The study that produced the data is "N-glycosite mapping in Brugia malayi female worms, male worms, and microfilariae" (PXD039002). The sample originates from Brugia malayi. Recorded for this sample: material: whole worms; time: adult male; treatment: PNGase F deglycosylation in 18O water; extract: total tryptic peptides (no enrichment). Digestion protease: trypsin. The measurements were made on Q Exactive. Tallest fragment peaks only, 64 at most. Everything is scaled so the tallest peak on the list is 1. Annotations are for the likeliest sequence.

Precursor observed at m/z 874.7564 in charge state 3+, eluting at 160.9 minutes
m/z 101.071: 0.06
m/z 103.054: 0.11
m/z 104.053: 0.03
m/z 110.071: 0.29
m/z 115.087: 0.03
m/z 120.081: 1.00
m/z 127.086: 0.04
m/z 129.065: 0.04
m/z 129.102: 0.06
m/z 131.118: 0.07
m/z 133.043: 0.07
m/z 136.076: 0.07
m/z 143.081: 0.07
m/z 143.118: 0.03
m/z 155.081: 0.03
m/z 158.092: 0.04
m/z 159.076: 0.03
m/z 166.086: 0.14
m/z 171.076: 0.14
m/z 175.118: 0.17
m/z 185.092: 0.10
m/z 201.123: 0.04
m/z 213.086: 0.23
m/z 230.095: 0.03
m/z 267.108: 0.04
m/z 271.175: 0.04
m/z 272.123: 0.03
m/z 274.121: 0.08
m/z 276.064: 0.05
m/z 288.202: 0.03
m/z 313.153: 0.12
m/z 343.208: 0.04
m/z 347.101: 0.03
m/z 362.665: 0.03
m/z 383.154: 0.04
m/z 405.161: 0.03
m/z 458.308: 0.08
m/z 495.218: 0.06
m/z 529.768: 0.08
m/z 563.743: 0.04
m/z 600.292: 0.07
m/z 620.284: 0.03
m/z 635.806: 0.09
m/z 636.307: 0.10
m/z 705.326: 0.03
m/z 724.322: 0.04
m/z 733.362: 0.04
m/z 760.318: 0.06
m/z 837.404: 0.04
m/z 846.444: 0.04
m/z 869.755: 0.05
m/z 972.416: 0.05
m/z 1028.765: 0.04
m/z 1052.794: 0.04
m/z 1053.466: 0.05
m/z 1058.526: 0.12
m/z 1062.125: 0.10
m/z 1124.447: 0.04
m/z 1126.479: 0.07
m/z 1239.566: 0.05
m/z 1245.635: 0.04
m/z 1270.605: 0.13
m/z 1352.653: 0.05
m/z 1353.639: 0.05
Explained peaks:
m/z 175.12: y1 +R
m/z 288.20: y2 +L
m/z 458.31: y4 +AV
m/z 733.36: y6 +C[Carbamidomethyl]D
m/z 846.44: y7 +I
m/z 1058.53: y9 +PD
m/z 529.77: y9²⁺
m/z 1270.61: y11 +PD
m/z 635.81: y11²⁺
m/z 129.07: b2 +GA
m/z 1126.48: b10
m/z 563.74: b10²⁺
m/z 1239.57: b11 +I
m/z 620.28: b11²⁺
m/z 1352.65: b12 +I
m/z 158.09: y1-NH3
m/z 271.18: y2-NH3
m/z 705.33: b7-CH4SO
m/z 101.07: a2
m/z 347.10: C[Carbamidomethyl]DA internal
m/z 495.22: DLHE internal
m/z 104.05: Imm-M
m/z 110.07: Imm-H
m/z 133.04: Imm-C(cam)
m/z 636.31: y11²⁺+i
Sequence: GAM[Oxidation]QDLHELDIIPDPDIC[Carbamidomethyl]DAVLR
Confidence: probable
Not ruled out: nothing close
Modified residues: oxidation on M3 and carbamidomethylation on C18
Chemical formula: C111H180N30O39S2
Order taken from the database: G1-A2, M3-D10, P13-D14, P15-D16, C18-D19, A20-V21